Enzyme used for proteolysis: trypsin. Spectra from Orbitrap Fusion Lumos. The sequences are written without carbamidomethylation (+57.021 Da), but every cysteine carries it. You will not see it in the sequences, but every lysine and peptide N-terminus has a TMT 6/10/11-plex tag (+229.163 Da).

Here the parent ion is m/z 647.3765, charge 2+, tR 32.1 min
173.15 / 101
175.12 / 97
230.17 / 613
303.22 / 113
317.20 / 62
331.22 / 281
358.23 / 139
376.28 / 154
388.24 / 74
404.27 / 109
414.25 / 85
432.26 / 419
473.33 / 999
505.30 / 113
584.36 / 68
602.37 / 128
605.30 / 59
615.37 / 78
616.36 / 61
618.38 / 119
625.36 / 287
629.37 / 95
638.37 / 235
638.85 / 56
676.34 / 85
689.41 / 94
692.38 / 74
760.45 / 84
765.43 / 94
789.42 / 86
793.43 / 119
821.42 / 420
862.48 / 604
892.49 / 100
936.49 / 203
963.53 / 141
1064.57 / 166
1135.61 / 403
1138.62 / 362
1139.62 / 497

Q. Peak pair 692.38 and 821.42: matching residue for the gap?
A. The observed gap, 129.04, agrees with the residue mass of glutamate (E), 129.04.

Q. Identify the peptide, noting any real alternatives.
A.
- TTPYEPK - 99%

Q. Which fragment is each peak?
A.
- y2, 473.33
- cleaved tag, 230.17
- y5, 862.48
- b5, 821.42
- b2, 432.26
- b1, 331.22
- p-H2O²⁺, 638.37
- y1, 376.28
- y6, 963.53
- y3, 602.37
- a5, 793.43
- a1, 303.22
- a2, 404.27
- y4, 765.43
- b2-H2O, 414.25
- b4, 692.38
- y3-H2O, 584.36

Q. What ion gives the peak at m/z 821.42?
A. m/z 821.42 represents b5, namely the first 5 residues (TTPYE), charge 1+.

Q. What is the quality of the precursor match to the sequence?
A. The expected m/z is 647.3764, making the error +0.2 ppm.

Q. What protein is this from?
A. Dihydropyrimidine dehydrogenase [NADP(+)] (DPYD, A0ABI7YEE6), residues 1008 to 1014.